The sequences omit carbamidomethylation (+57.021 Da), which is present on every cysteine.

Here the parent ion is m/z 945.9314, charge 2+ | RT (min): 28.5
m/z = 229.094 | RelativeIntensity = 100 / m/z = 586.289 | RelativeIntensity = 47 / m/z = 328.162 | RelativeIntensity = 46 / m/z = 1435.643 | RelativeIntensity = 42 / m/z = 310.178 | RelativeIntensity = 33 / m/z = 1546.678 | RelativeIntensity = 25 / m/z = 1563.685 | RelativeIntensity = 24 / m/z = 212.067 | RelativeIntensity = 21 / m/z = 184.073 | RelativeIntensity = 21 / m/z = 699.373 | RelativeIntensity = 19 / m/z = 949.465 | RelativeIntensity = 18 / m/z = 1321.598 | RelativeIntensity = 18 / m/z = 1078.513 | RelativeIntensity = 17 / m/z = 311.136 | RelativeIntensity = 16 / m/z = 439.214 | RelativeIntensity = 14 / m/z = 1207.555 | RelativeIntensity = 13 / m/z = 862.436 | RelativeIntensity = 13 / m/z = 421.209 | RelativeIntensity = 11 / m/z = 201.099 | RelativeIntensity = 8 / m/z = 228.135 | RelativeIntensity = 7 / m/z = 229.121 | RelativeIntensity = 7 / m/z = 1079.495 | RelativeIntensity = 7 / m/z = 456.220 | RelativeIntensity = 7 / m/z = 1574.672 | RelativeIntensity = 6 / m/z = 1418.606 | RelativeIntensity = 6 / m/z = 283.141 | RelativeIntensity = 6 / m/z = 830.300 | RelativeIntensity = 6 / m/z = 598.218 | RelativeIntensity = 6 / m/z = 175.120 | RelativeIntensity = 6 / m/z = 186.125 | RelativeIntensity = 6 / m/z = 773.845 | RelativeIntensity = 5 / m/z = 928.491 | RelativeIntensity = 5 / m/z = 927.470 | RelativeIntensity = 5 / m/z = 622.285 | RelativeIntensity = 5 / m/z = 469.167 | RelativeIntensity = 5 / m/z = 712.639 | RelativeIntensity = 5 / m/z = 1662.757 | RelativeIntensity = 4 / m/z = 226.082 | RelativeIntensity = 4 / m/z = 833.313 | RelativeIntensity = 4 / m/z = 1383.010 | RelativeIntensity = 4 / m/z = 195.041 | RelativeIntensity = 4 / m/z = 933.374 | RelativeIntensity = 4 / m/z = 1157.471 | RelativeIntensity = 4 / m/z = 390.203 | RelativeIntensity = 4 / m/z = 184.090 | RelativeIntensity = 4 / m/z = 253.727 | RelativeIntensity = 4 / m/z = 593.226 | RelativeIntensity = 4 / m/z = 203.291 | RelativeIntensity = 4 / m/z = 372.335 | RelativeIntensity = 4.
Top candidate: NNVQNNEESYIFEYK
Reliability: 99%
Other candidates: none
PTMs: none | Molecular formula: C83H119N21O30 | Monoisotopic mass: 1889.8432 Da | Mass error: +2.7 ppm | Matched intensity: 73% | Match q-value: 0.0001 | Measured neutral mass: 1889.848 Da
Ion assignments: 201.10 is a2; 212.07 is b2-NH3; 228.14 is internal-VQ; 229.09 is b2; 310.18 is y2; 311.14 is b3-NH3; 328.16 is b3; 390.20 is internal-IFE; 421.21 is y3-H2O; 456.22 is b4; 586.29 is y4; 699.37 is y5; 773.85 is y12-NH3++; 862.44 is y6; 949.47 is y7; 1078.51 is y8; 1207.56 is y9; 1321.60 is y10; 1418.61 is y11-NH3; 1435.64 is y11; 1546.68 is y12-NH3; 1662.76 is y13

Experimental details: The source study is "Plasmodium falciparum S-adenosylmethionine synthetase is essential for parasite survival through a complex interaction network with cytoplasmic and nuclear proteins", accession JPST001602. The sample: organism: Plasmodium falciparum; strain: NF54; extract: streptavidin pull-down of biotinylated proteins; method: nanoLC-MS/MS Orbitrap Exploris 480 DDA positive mode. Protease for the digest: trypsin. Peptides were fragmented with HCD.